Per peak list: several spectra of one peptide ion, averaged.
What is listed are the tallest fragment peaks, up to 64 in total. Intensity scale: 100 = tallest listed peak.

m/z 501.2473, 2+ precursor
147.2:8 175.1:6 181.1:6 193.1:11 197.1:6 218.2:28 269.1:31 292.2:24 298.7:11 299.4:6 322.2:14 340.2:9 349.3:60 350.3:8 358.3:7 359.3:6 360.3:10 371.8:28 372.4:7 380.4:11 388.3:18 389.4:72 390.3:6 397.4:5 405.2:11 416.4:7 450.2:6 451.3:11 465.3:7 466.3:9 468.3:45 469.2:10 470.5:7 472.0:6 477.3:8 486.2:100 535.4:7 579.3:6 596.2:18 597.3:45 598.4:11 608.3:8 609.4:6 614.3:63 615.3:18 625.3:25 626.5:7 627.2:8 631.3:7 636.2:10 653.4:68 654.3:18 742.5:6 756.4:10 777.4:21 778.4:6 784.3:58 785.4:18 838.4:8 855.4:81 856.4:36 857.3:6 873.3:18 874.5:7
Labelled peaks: y1 (147.2), y2 (218.2), y3 (349.3), y4 (486.2), y5 (614.3), y6 (777.4), y6 2+ (389.4), b3 (388.3), b5 (653.4), b6 (784.3), b7 (855.4), b5-NH3 (636.2), b7-NH3 (838.4), a2 (197.1), a3 (360.3), a6 (756.4), y3 iso1 (350.3), y5 iso1 (615.3), b5 iso1 (654.3), y6 iso1 (778.4), b6 iso1 (785.4), b7 iso1 (856.4)
Proposed sequence: Q[Gln->pyro-Glu]LYQHMAK
How sure: 99%
Chemical formula: C45H68N12O12S
Protein: Z-ring associated protein G (zapG, P0ADW3)
Organism: Escherichia coli

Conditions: The sample originates from Escherichia coli. Ion dissociation was performed by CID. Fragment masses are of low resolution, good to about 0.5 m/z.